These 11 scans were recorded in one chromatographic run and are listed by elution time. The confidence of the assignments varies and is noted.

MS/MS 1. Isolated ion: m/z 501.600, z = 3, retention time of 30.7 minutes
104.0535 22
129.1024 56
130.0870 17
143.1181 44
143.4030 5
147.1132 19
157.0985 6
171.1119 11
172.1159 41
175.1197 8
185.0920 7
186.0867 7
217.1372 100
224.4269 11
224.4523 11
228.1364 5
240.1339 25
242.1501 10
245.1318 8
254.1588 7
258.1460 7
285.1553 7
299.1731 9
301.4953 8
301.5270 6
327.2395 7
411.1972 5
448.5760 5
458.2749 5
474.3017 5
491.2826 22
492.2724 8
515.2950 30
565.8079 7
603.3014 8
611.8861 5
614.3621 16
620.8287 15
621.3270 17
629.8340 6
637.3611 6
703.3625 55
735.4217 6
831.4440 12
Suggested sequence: MIQGLEKPDSGSIK, probability 90%
Fragment annotation:
- a_2, 217.1372
- y_1-H2O, 129.1024
- y_7, 703.3625
- internal GL-CO, 143.1181
- internal EK-H2O, 240.1339
- imm. M, 104.0535
- y_5, 491.2826
- y_1, 147.1132
- y_1-NH3, 130.0870
- y_12-NH3++, 621.3270
- y_12-H2O++, 620.8287
- internal GL, 171.1119
- internal IQ, 242.1501
- internal IQG, 299.1731
- b_2, 245.1318
- y_11++, 565.8079
- internal QG, 186.0867
- internal EK, 258.1460
- y_12++, 629.8340

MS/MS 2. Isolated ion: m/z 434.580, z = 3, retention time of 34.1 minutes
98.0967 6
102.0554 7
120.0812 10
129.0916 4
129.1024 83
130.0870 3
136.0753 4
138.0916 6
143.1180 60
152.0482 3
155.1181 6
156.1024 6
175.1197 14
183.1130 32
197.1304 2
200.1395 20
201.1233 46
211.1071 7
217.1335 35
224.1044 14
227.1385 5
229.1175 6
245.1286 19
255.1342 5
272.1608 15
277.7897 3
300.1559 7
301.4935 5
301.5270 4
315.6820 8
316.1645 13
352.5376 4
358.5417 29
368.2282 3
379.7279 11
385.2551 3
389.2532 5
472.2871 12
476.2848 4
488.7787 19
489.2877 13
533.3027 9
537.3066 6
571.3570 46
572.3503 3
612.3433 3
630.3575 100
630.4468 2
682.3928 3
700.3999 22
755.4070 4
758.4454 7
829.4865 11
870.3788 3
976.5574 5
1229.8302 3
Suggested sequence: EVPFAKPGSLTR, probability 99%
Fragment annotation:
- y_6, 630.3575
- a_2, 201.1233
- y_10+++, 358.5417
- y_9++, 488.7787
- y_1, 175.1197
- internal PFA, 316.1645
- y_8, 829.4865
- y_7++, 379.7279
- imm. F, 120.0812
- y_5, 533.3027
- y_6++, 315.6820
- a_1, 102.0554
- b_2-H2O, 211.1071
- y_7, 758.4454
- y_10++, 537.3066
- b_2, 229.1175
- y_9, 976.5574
- y_3, 389.2532
- y_4, 476.2848
- y_6-H2O, 612.3433

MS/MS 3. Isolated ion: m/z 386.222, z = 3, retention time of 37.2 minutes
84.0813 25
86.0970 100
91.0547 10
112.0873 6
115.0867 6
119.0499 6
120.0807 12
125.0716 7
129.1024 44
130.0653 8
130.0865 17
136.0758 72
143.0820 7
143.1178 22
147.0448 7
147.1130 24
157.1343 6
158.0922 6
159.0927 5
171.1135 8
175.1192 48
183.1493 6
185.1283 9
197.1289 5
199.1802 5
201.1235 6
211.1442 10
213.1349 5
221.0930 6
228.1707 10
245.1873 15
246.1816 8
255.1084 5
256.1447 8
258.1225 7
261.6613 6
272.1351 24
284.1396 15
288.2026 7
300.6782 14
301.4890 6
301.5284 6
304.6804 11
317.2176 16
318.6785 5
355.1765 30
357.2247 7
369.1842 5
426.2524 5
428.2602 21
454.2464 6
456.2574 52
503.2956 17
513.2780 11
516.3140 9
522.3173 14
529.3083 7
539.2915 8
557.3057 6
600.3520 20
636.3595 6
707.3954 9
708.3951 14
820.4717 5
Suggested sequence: RDLATPWAVK, probability 99%
Fragment annotation:
- imm. L/I, 86.0970
- b_4, 456.2574
- y_1-H2O, 129.1024
- internal PWA, 355.1765
- imm. K-NH3, 84.0813
- b_2, 272.1351
- y_1, 147.1130
- a_4, 428.2602
- y_5, 600.3520
- y_1-NH3, 130.0865
- y_4, 503.2956
- y_3, 317.2176
- y_5++, 300.6782
- y_2-H2O, 228.1707
- b_5-H2O, 539.2915
- y_2, 246.1816
- a_3, 357.2247
- a_5, 529.3083
- imm. R-NH3, 112.0873
- b_5, 557.3057
- internal PWAV, 454.2464
- b_6-H2O++, 318.6785
- imm. W, 159.0927
- b_2-NH3, 255.1084

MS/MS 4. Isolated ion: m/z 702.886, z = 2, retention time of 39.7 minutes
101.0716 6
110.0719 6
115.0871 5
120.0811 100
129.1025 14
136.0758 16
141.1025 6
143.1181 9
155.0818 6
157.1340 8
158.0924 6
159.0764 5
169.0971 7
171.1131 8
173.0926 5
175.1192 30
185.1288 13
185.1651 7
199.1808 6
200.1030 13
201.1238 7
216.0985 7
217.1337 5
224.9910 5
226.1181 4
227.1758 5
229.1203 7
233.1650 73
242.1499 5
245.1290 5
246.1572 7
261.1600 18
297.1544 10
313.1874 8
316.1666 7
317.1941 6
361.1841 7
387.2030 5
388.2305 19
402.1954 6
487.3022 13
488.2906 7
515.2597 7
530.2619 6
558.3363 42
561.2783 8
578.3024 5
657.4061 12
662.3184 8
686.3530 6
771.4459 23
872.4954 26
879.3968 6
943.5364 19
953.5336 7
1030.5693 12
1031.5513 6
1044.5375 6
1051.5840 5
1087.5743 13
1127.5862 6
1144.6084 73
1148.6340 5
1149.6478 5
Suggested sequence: FLGGSATNVAVAAAR, probability 99%
Fragment annotation:
- imm. F, 120.0811
- y_13, 1144.6084
- a_2, 233.1650
- y_6, 558.3363
- y_1, 175.1192
- y_9, 872.4954
- y_8, 771.4459
- y_10, 943.5364
- y_4, 388.2305
- b_2, 261.1600
- y_5, 487.3022
- y_11, 1030.5693
- y_7, 657.4061
- internal LG-CO, 143.1181
- internal LG, 171.1131
- internal AVAA, 313.1874
- internal TN, 216.0985
- y_2, 246.1572
- b_6-H2O, 515.2597
- y_1-NH3, 158.0924
- y_3, 317.1941
- internal AT-H2O, 155.0818
- y_13-NH3, 1127.5862
- internal AVA, 242.1499
- internal AT, 173.0926
- internal SA, 159.0764

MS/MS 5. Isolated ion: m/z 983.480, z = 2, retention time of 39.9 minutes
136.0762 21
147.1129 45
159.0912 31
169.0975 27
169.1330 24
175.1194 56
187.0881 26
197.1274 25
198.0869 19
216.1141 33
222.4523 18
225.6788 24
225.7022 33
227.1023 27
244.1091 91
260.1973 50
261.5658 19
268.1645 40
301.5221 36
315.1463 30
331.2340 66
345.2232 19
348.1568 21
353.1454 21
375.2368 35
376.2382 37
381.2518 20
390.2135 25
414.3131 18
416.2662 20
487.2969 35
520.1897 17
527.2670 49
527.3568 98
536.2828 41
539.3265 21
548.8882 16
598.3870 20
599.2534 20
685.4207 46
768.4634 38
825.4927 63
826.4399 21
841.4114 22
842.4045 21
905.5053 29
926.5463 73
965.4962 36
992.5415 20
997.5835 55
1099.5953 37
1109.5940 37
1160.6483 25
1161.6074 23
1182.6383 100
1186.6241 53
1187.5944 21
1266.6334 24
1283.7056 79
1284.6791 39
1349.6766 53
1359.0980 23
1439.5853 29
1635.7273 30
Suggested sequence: SSEDTYTGQATGPALAAVAR, probability 99%
Fragment annotation:
- y_13, 1182.6383
- y_14, 1283.7056
- y_10, 926.5463
- y_9, 825.4927
- y_1, 175.1194
- y_11, 997.5835
- y_8, 768.4634
- y_5, 487.2969
- imm. Y, 136.0762
- y_4, 416.2662
- y_3, 345.2232
- b_5, 520.1897

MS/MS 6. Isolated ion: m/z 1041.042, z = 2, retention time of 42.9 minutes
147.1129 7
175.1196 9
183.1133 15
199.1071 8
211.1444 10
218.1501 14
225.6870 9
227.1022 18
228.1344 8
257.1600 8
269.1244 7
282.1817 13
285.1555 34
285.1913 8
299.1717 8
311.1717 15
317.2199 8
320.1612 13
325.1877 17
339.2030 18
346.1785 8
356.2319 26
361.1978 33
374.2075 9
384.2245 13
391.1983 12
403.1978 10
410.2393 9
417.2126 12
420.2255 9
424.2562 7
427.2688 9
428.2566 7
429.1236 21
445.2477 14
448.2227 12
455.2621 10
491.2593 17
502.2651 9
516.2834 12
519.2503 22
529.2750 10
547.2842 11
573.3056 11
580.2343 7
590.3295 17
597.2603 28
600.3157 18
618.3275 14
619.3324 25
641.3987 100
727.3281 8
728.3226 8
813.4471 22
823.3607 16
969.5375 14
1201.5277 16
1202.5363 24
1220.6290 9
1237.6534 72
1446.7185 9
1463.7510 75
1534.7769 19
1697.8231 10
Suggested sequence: AGVGVYAPEPGNGVGDPVQVAK, probability 99%
Fragment annotation:
- y_6, 641.3987
- y_15, 1463.7510
- y_13, 1237.6534
- b_4, 285.1555
- a_5, 356.2319
- y_13++, 619.3324
- y_8, 813.4471
- y_16, 1534.7769
- internal PE, 227.1022
- b_7-H2O, 600.3157
- a_7, 590.3295
- internal PVQ, 325.1877
- y_2, 218.1501
- y_10, 969.5375
- b_7, 618.3275
- internal GVY, 320.1612
- b_5, 384.2245
- internal GVYA, 391.1983
- b_6, 547.2842
- b_6-H2O, 529.2750
- y_13-NH3, 1220.6290
- y_4-H2O, 427.2688
- y_15-NH3, 1446.7185
- internal PE-CO, 199.1071
- a_4, 257.1600
- y_3, 317.2199
- internal QVA, 299.1717
- b_3, 228.1344
- internal PVQV, 424.2562
- internal PGN, 269.1244
- y_1, 147.1129

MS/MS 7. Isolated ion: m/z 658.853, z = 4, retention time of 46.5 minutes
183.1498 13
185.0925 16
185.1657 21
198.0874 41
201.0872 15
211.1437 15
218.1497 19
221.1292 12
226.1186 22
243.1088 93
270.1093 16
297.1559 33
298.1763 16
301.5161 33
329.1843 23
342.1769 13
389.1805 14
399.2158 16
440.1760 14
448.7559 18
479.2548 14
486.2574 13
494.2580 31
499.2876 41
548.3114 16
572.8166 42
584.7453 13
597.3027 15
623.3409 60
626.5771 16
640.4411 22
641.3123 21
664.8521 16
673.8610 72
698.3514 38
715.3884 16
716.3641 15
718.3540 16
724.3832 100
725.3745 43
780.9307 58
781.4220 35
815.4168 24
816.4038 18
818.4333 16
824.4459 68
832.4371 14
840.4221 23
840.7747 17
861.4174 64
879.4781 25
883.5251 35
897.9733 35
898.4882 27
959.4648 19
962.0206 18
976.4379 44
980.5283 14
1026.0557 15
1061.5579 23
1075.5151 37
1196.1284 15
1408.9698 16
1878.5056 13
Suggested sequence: LPGDKAQQFSLTTTFTPSGRPNLR, probability 99%
Fragment annotation:
- y_13++, 724.3832
- y_12++, 673.8610
- y_15++, 824.4459
- y_11++, 623.3409
- y_14++, 780.9307
- y_10++, 572.8166
- y_9++, 499.2876
- y_16++, 897.9733
- b_5-NH3, 494.2580
- y_8-NH3, 879.4781
- y_23+++, 840.4221
- y_19++, 1061.5579
- y_17++, 962.0206
- y_8++, 448.7559
- b_15++, 818.4333
- y_13-H2O++, 715.3884
- internal PGD, 270.1093
- y_12-H2O++, 664.8521
- internal PS, 185.0925
- b_2, 211.1437
- internal PGDKAQ, 597.3027
- y_18++, 1026.0557
- y_9-NH3, 980.5283
- a_2, 183.1498

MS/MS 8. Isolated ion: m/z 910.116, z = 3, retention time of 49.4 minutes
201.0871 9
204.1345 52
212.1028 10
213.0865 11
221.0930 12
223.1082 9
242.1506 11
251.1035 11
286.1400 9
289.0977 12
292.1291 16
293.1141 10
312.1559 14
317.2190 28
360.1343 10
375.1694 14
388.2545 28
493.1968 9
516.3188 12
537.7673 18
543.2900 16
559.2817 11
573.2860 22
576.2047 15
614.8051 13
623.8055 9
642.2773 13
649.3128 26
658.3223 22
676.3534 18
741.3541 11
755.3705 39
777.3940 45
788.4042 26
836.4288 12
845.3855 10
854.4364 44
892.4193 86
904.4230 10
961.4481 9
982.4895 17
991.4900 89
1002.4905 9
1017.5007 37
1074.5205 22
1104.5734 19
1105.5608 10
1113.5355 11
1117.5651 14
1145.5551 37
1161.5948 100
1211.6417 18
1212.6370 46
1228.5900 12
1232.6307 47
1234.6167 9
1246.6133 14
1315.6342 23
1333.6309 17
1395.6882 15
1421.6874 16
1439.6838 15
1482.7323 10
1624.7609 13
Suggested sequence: LGSREPDVYGATSYAGLVDTC[+57.0215]QALGK, probability 99%
Fragment annotation:
- y_11, 1161.5948
- y_9, 991.4900
- y_8, 892.4193
- y_2, 204.1345
- y_12, 1232.6307
- y_7, 777.3940
- b_8, 854.4364
- b_7, 755.3705
- b_11, 1145.5551
- b_9, 1017.5007
- y_3, 317.2190
- y_4, 388.2545
- b_13-H2O, 1315.6342
- b_10, 1074.5205
- b_13-H2O++, 658.3223
- b_11++, 573.2860
- y_10, 1104.5734
- b_10++, 537.7673
- y_6, 676.3534
- b_13, 1333.6309
- internal YGA, 292.1291
- b_5, 543.2900
- y_13, 1395.6882
- internal PDV, 312.1559
- a_11, 1117.5651
- b_12, 1246.6133
- b_16, 1624.7609
- b_12-H2O++, 614.8051
- y_5, 516.3188
- internal YG, 221.0930
- internal C[+57.0215]Q, 289.0977
- b_8-H2O, 836.4288
- b_12-H2O, 1228.5900
- internal AGL, 242.1506
- internal SY, 251.1035
- internal PD, 213.0865
- y_14, 1482.7323
- internal C[+57.0215]QA, 360.1343
- b_12++, 623.8055
- internal SY-CO, 223.1082

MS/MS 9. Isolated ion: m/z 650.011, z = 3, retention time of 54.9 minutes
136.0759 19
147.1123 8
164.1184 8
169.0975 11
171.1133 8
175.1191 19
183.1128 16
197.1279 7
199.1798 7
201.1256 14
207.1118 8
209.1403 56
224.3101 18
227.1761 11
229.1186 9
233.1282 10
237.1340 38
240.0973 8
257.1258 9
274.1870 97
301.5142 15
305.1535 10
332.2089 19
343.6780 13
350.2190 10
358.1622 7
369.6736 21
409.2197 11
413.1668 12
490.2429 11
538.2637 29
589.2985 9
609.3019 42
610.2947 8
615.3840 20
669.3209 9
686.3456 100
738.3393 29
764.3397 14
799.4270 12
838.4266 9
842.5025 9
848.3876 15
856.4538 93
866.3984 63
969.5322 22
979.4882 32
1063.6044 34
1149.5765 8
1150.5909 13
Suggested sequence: HSLAEAEQLLGIPAEDVR, probability 50%; else HSLAEAEQLLGLPAEDVR, probability 50%
The sequence fits with Ile and with Leu.
Fragment annotation under the best match:
- y_6, 686.3456
- y_2, 274.1870
- y_8, 856.4538
- b_8, 866.3984
- b_6, 609.3019
- b_9, 979.4882
- b_7, 738.3393
- b_5, 538.2637
- y_9, 969.5322
- b_7++, 369.6736
- y_1, 175.1191
- b_8-H2O, 848.3876
- y_6++, 343.6780
- internal PAED, 413.1668
- y_7, 799.4270
- internal LL, 227.1761
- b_4, 409.2197
- internal PA, 169.0975
- b_9++, 490.2429
- b_6++, 305.1535
- y_5, 589.2985
- y_6-NH3, 669.3209
- y_8-H2O, 838.4266
- internal LG, 171.1133
- b_11, 1149.5765
- internal LL-CO, 199.1798

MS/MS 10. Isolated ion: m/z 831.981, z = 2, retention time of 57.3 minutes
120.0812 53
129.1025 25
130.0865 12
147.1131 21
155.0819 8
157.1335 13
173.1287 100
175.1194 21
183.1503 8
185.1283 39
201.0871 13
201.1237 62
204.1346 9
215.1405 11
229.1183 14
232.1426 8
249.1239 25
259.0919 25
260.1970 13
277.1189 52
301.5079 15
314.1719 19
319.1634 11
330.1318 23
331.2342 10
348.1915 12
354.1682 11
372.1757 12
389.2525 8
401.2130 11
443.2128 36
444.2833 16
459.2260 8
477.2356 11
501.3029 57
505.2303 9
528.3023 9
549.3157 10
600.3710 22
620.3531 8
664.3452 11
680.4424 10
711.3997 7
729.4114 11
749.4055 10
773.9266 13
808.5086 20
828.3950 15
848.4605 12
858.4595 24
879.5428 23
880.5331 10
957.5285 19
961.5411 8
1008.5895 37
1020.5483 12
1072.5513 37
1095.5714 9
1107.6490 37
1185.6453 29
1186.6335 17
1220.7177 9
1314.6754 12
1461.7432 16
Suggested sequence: LAEEIVEAGAHVLAIK, probability 99%
Fragment annotation:
- b_2, 185.1283
- y_11, 1107.6490
- y_10, 1008.5895
- b_4, 443.2128
- y_1-H2O, 129.1025
- y_9, 879.5428
- internal AEE, 330.1318
- y_1, 147.1131
- y_8, 808.5086
- b_3, 314.1719
- a_2, 157.1335
- y_2, 260.1970
- y_1-NH3, 130.0865
- internal EEI, 372.1757
- internal EEI-H2O, 354.1682
- y_3, 331.2342
- y_6, 680.4424
Apparently also in the isolation window: TVFELDVEEVGPSLK [z=2] - b_2 201.1237, b_3 348.1915, y_4 444.2833, b_4 477.2356, y_5 501.3029, y_6 600.3710, y_7 729.4114, y_8 858.4595, y_9 957.5285, y_10 1072.5513, y_12 1314.6754, y_13 1461.7432

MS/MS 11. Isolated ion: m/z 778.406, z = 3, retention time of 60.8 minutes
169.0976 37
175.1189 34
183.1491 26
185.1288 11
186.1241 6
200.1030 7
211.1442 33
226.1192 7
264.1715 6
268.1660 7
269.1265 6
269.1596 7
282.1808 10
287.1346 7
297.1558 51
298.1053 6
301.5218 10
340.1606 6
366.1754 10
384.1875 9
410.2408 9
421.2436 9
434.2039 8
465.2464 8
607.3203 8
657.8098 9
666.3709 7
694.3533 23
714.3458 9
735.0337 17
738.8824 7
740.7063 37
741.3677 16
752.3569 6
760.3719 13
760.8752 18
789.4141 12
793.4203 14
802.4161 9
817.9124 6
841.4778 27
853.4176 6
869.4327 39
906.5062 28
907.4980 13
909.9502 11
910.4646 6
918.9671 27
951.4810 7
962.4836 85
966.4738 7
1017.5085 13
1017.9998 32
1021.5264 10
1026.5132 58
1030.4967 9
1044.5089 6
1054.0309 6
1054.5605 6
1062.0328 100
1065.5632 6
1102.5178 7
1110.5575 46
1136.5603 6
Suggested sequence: IPAQSVC[+57.0215]TAIRDDIVSGVFER, probability 99%
Fragment annotation:
- y_19++, 1062.0328
- y_17++, 962.4836
- y_18++, 1026.5132
- internal PAQ, 297.1558
- y_20++, 1110.5575
- y_15++, 869.4327
- y_20+++, 740.7063
- internal PA, 169.0976
- y_1, 175.1189
- b_2, 211.1442
- y_18-NH3++, 1017.9998
- y_8, 906.5062
- y_16++, 918.9671
- a_2, 183.1491
- y_6, 694.3533
- y_7, 793.4203
- y_18-H2O++, 1017.5085
- y_14++, 789.4141
- internal AI, 185.1288
- b_3, 282.1808
- y_9, 1021.5264
- b_13++, 714.3458
- internal PAQS, 384.1875
- b_4, 410.2408
- y_5, 607.3203
- y_3-NH3, 434.2039
- y_2-NH3, 287.1346
- y_3++, 226.1192
- internal AQ, 200.1030
- b_3-H2O, 264.1715
- y_10, 1136.5603

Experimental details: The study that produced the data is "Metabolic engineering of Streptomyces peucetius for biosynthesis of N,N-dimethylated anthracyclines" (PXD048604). Sample species: Streptomyces peucetius subsp. caesius. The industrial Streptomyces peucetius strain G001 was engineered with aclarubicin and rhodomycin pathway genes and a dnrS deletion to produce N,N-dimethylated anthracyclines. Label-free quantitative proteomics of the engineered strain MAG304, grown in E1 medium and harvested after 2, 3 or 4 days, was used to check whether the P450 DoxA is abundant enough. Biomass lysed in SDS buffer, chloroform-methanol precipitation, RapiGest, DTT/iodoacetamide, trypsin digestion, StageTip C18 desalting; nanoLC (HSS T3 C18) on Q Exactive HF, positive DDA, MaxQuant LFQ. enzyme=trypsin. Mass spectrometer: Q Exactive HF. Fragmentation method: HCD.